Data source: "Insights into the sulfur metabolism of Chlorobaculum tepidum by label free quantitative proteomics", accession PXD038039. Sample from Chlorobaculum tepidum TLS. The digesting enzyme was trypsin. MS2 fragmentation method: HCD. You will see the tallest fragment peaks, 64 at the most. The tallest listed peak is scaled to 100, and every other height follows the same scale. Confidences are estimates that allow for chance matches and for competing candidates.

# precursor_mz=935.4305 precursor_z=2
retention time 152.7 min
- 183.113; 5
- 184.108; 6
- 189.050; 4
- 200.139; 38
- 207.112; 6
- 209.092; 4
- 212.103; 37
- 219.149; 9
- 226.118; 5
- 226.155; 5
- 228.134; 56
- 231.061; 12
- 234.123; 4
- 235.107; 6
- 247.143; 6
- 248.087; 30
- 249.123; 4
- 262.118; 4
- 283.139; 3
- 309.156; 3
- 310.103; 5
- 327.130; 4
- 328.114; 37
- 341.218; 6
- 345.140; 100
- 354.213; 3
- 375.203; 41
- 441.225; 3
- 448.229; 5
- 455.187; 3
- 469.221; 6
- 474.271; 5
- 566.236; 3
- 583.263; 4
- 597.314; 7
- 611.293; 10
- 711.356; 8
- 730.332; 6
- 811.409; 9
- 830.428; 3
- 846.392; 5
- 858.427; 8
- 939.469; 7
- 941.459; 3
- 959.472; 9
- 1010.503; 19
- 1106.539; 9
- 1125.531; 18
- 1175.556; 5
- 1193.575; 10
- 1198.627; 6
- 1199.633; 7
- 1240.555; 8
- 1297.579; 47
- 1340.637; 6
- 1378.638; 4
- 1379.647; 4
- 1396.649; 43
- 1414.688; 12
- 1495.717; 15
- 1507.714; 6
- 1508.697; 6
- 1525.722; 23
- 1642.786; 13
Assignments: 226.155 = b2 | 231.061 = y2-NH3 | 248.087 = y2 | 283.139 = internal PQG | 327.130 = y3-H2O | 328.114 = y3-NH3 | 345.140 = y3 | 354.213 = b3 | 455.187 = y4-H2O | 469.221 = internal PQGW | 583.263 = internal PQGWN | 597.314 = b5 | 711.356 = b6 | 730.332 = internal PQGWNF | 830.428 = a7 | 858.427 = b7 | 941.459 = b8-H2O | 959.472 = b8 | 1106.539 = b9 | 1175.556 = b10-H2O | 1193.575 = b10 | 1340.637 = b11 | 1379.647 = b12-H2O | 1507.714 = b13-H2O | 1508.697 = b13-NH3 | 1525.722 = b13
Top hit: KPQGWNFTFSFGQPND
Confidence in the match: confident, 99%
Theoretical neutral mass: 1868.8482 Da
Error: -0.9 ppm
Share of listed intensity explained: 40%
Bonds covered: 11 of 15
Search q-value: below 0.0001
Protein: Outer membrane protein assembly factor BamA (CT0266, Q8KFQ6)
Species: Chlorobaculum tepidum
Observed mass: 1868.846 Da
Residues whose order the peaks leave open: K1-P2, G4-W5, G12-Q13, N15-D16
Likely also present: NIFVVGDDAQSIYSWR [z=2] - 228.134 = b2 | 375.203 = b3 | 448.229 = y3 | 474.271 = b4 | 611.293 = y4 | 811.409 = y6 | 939.469 = y7 | 1010.503 = y8 | 1125.531 = y9 | 1240.555 = y10 | 1297.579 = y11 | 1396.649 = y12 | 1495.717 = y13 | 1642.786 = y14